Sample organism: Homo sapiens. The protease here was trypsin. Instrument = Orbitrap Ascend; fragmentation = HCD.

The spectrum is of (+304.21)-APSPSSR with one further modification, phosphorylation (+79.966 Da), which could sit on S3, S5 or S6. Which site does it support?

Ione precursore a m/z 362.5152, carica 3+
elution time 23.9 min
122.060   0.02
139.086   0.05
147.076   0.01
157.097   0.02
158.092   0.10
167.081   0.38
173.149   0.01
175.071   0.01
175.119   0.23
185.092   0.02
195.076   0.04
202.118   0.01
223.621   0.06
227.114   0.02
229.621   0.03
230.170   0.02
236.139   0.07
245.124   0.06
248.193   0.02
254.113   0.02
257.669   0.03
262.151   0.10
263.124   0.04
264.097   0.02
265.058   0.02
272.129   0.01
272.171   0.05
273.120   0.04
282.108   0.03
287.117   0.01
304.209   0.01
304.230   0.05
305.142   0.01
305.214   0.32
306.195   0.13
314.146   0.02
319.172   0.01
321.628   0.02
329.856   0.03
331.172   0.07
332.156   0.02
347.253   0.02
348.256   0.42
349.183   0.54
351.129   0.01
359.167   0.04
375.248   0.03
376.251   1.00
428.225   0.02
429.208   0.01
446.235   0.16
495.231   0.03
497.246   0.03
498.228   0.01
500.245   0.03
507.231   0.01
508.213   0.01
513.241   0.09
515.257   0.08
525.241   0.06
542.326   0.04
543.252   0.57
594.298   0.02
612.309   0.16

y4^2+ at 223.621, y3 at 349.183 and y4 at 446.235 can be explained by S3 but not by S5. Judged by y2 at 262.151, y3 at 349.183 and y4 at 446.235, the fit is to S3 and not to S6. (+304.21)-APS(+79.97)PSSR, with S3 as the site.

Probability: 0.99
Marked peaks: internal-SS-28 (147.076), internal-PS-28 (157.097), y1-17 (158.092), internal-PS-18 (167.081), internal-SS (175.071), y1 (175.119), internal-PS (185.092), y4^2+ (223.621), y2-17 (245.124), y2 (262.151), internal-PS(+79.97) (265.058), cleaved tag (305.214), p-98^3+ (329.856), y3-18 (331.172), y3-17 (332.156), a1 (348.256), y3 (349.183), b1 (376.251), y4-18 (428.225), y4-17 (429.208), y4 (446.235), y5-98 (515.257), b3-98 (542.326), a3 (612.309)